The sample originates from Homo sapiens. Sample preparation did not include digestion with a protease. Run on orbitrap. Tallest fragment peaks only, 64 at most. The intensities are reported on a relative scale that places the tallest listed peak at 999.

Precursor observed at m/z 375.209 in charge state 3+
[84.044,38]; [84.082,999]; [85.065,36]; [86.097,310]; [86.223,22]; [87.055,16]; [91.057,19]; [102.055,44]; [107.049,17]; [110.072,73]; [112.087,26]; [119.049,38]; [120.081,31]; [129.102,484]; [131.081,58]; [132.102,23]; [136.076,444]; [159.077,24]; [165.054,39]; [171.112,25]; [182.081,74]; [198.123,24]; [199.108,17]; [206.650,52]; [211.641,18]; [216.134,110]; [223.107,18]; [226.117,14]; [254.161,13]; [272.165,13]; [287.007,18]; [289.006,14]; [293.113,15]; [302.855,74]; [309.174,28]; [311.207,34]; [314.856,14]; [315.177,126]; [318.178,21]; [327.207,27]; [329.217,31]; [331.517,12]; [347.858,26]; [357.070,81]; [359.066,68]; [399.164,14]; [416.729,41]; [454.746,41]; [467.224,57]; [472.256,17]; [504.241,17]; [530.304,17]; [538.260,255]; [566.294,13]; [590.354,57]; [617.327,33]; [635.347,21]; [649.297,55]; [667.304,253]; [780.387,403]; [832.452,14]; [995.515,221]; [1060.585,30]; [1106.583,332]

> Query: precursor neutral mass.
It comes to 1122.605 Da, via (m/z − 1.00728) × 3.

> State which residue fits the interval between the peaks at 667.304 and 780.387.
A difference of 113.083 is observed; it matches leucine or isoleucine (L/I), residue mass 113.084.

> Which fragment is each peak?
ion	m/z
y1	182.081
y3	467.224
y4	538.260
y5	667.304
y6	780.387
y7^2	454.746
y8	995.515
b2	216.134
y2-18	293.113
y5-18	649.297
b2-18	198.123
b2-17	199.108
int SKL-18	311.207
int SKL	329.217
immonium E-18	84.044
immonium K-17	84.082
immonium L/I	86.097
immonium E	102.055
immonium R-17	112.087
immonium Y	136.076

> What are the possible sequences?
KSKLEAREY - 99%

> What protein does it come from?
Bromodomain-containing protein 4 (BRD4, O60885), residues 404 to 412.